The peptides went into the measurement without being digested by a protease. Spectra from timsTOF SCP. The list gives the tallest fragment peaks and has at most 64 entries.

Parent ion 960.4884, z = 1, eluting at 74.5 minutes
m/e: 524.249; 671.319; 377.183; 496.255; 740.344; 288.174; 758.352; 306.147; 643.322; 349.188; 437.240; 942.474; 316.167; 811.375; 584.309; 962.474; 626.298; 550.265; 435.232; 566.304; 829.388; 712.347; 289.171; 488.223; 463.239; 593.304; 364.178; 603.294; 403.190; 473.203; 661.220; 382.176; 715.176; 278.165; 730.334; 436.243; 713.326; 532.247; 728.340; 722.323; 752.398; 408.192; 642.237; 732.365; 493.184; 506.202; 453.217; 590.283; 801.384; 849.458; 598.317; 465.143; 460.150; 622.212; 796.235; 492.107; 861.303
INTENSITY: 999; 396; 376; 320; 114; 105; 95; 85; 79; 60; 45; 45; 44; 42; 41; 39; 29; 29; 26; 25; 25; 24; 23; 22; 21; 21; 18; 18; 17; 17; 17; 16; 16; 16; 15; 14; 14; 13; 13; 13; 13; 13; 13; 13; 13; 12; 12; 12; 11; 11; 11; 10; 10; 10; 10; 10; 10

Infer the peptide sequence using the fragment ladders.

A neutral mass of 959.481 Da follows from the precursor at m/z 960.4884 with charge 1+.

From a start of water plus a proton (19.018), the y ions read from the C-terminal end:
y ion 437.240: +418.222 = a gap (residues unknown)
y ion 584.309: +147.069 = F
y ion 752.398: +168.089 = possibly A + P
y ion 849.458: +97.060 = P
Gap between the last y ion and the whole peptide (MH+): 111.03 = a gap (residues unknown)

From a start of one proton (1.007), the b ions read from the N-terminal end:
b ion 306.147: +305.140 = a gap (residues unknown)
b ion 377.183: +71.036 = A
b ion 524.249: +147.066 = F
b ion 671.319: +147.070 = F
b ion 758.352: +87.033 = S
b ion 829.388: +71.036 = A
Delta mass, final b ion to full peptide (MH+ minus water): 113.09 = L/I

Joining the ladders at b 306.147 and y 752.398: 97.05 = P

Sequence with mass gaps: [111.03]PPAFFSAL. L stands for leucine or isoleucine, which have the same mass.

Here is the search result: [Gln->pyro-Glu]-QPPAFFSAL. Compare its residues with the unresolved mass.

- [Gln->pyro-Glu]-Q: calculated 111.032, observed 111.03
Calculated mass 959.475 Da; observed 959.481 Da.

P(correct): 0.99
Identified fragments: 437.240 [y4], 584.309 [y5], 752.398 [y7], 849.458 [y8], 306.147 [b3], 377.183 [b4], 524.249 [b5], 671.319 [b6], 758.352 [b7], 829.388 [b8], 566.304 [y5-H2O], 740.344 [b7-H2O], 811.375 [b8-H2O], 349.188 [a4], 496.255 [a5], 643.322 [a6], 801.384 [a8], 942.474 [parent-H2O], 316.167 [int(PAF)], 382.176 [int(FFS)], 453.217 [int(AFFS)], 463.239 [int(PAFF)], 550.265 [int(PAFFS)]